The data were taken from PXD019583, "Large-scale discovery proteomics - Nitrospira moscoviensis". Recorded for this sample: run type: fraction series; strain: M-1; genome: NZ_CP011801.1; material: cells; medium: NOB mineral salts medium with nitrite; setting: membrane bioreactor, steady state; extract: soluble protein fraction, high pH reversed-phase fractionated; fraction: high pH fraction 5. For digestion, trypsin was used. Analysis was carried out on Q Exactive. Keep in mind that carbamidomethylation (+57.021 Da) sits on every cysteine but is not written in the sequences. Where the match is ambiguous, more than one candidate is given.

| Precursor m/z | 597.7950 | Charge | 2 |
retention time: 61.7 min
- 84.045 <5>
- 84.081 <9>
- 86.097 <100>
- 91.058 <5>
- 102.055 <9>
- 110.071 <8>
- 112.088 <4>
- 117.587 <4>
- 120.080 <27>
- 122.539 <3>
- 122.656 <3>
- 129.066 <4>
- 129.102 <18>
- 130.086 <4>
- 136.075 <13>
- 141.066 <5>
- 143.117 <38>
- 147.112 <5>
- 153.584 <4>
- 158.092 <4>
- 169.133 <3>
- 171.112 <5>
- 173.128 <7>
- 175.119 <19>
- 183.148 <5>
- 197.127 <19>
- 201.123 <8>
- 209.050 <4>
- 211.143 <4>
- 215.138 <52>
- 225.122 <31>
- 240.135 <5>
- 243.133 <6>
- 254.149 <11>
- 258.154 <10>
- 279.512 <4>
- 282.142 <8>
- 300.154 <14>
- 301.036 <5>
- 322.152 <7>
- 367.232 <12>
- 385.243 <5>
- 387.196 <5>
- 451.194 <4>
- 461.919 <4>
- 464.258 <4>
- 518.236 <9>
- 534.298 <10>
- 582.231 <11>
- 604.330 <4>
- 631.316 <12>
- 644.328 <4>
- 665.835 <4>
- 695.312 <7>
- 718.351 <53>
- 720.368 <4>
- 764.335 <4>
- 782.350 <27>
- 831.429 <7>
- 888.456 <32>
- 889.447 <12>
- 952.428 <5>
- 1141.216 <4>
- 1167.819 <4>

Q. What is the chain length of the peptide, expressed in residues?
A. The peptide is 10 residues long.

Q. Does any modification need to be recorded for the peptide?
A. Affirmative: oxidation on M9.

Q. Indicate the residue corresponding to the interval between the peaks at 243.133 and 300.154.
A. gap=57.021; residue=glycine (G); residue mass=57.021

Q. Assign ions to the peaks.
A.
175.119 → y(1) +R
322.152 → y(2) +M[Oxidation]
451.194 → y(3) +E
582.231 → y(4) +M
695.312 → y(5) +L
782.350 → y(6) +S
243.133 → b(2) +EL
300.154 → b(3) +G
158.092 → y(1)-NH3
258.154 → y(2)-CH4SO
387.196 → y(3)-CH4SO
518.236 → y(4)-CH4SO
631.316 → y(5)-CH4SO
718.351 → y(6)-CH4SO
764.335 → y(6)-H2O
831.429 → y(7)-CH4SO
888.456 → y(8)-CH4SO
225.122 → b(2)-H2O
282.142 → b(3)-H2O
102.055 → a(1)
215.138 → a(2)
143.117 → internal LG-CO
171.112 → internal LG
173.128 → internal IS-CO
201.123 → internal IS
84.045 → immonium E-H2O
86.097 → immonium L/I
112.088 → immonium R-NH3

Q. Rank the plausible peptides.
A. ELGISLMEM[Oxidation]R - 98%

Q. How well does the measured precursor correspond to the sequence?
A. Using the theoretical m/z of 597.7965, one obtains an error of -2.5 ppm.

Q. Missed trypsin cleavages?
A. Missed sites: 0.